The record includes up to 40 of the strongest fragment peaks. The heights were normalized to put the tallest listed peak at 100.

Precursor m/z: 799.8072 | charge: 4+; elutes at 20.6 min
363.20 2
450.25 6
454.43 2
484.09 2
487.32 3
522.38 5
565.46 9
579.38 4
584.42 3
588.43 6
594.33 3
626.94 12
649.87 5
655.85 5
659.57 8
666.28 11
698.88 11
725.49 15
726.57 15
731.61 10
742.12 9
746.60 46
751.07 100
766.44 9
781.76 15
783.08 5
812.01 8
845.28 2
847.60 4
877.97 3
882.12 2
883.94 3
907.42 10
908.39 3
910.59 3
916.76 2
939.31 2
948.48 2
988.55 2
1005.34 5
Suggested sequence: [TMT6plex]-WK[TMT6plex]AEGHS[Phospho]DDES[Phospho]DSEGS[Phospho]DSESTSR
Match confidence: 60%
Alternatives: [TMT6plex]-WK[TMT6plex]AEGHS[Phospho]DDESDS[Phospho]EGS[Phospho]DSESTSR - 20%; [TMT6plex]-WK[TMT6plex]AEGHS[Phospho]DDES[Phospho]DS[Phospho]EGSDSESTSR - 5%
The site of the modification is ambiguous.
Protein: Serine/threonine-protein kinase 26 (STK26, Q9P289) | Position in protein: 294-316 | Taxon: Homo sapiens | Precursor neutral mass: 3195.200 Da
Ions assigned for the first candidate: 363.20 y3, 450.25 y4, 454.43 y9-H3PO4++, 487.32 b4++, 579.38 y5, 584.42 b6++, 626.94 b12-H3PO4+++, 666.28 y6, 698.88 b14-H3PO4+++, 725.49 b8++, 731.61 b14+++, 742.12 y19+++, 783.08 b9++, 847.60 b10++, 882.12 b11-H3PO4++, 907.42 y9-H3PO4, 908.39 y9-H3PO4 isotope, 948.48 y8, 988.55 b12++, 1005.34 y9

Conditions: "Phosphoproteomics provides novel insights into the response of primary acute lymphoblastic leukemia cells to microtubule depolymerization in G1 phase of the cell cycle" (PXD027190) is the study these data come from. Organism(s): Homo sapiens. Sample details: strain: ALL-5 primary acute lymphoblastic leukemia cells; material: cells (G1 phase, elutriated); health: acute lymphoblastic leukemia; medium: Iscove's Modified Dulbecco's Medium with supplements; extract: phosphopeptide enriched (TiO2 and Fe-NTA). The peptides come from proteins digested with trypsin. Run on Orbitrap Fusion Lumos. Fragment tolerance: 0.5 m/z.